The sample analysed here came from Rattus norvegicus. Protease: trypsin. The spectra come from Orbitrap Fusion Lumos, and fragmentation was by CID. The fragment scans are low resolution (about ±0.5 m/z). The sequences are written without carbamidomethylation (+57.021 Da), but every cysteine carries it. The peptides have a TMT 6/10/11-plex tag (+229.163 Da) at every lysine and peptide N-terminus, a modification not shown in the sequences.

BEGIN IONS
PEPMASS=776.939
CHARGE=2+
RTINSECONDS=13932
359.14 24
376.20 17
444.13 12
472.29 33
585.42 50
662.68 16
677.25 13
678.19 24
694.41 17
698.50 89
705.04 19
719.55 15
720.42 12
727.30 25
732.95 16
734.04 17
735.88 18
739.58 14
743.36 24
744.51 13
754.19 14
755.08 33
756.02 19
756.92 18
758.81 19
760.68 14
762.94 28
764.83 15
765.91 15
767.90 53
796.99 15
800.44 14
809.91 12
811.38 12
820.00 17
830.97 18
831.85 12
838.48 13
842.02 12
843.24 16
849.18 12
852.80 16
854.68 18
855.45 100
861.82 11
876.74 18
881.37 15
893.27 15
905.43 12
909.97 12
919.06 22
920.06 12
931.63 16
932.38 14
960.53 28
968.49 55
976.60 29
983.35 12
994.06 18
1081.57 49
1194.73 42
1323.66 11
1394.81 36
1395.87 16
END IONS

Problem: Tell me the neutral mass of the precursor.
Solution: That works out to 1551.863 Da: (m/z − 1.00728) × 2.

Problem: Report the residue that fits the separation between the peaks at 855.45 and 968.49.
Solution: The step is 113.04; leucine or isoleucine (L/I) has residue mass 113.08 and matches it.

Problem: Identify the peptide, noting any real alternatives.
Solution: ELILPGFTFMR
Confidence: secure

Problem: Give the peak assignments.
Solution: 359.14 (b1), 472.29 (b2), 585.42 (b3), 698.50 (b4), 767.90 (precursor-H2O++), 855.45 (y7), 968.49 (y8), 1081.57 (y9), 1194.73 (y10)

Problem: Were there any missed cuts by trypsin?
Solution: None.